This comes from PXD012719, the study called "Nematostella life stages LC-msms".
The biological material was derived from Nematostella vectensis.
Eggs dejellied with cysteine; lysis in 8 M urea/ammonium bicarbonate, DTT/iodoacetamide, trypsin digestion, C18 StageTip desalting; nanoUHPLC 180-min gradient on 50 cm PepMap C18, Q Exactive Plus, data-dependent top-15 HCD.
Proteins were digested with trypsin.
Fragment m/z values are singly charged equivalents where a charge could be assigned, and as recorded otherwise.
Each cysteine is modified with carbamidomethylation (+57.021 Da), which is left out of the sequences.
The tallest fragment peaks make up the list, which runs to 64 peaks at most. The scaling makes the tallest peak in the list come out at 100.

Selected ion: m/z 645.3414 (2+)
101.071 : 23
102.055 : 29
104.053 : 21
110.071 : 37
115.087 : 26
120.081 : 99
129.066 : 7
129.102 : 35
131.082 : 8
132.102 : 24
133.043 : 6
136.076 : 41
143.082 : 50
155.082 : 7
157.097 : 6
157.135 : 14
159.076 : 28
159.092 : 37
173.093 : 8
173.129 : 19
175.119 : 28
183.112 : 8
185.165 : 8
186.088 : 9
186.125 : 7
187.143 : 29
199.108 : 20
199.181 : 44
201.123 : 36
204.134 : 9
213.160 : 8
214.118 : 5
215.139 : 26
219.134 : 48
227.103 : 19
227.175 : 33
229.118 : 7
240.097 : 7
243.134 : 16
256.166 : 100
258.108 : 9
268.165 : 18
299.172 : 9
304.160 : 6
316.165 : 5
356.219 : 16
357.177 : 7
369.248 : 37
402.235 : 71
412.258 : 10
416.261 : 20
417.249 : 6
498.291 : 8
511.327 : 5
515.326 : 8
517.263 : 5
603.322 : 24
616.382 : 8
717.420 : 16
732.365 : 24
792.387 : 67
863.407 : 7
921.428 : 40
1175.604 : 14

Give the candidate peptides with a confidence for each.
- [Carbamyl]-VLLEFGADPTGK (0.90)

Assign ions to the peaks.
102.055 = imm E | 115.087 = a1 | 120.081 = imm F | 129.102 = y1-H2O | 143.082 = b1 | 186.125 = y2-H2O | 204.134 = y2 | 256.166 = b2 | 356.219 = internal LLE | 369.248 = b3 | 402.235 = y4 | 498.291 = b4 | 517.263 = y5 | 792.387 = y8 | 921.428 = y9

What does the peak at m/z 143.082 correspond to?
m/z 143.082 is due to b1, that is, the first residue (V), charge 1+.

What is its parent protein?
Myotrophin (NEMVEDRAFT_v1g236771, A7RZ60), residues 95 to 106.

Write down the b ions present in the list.
b1, b2, b3 and b4.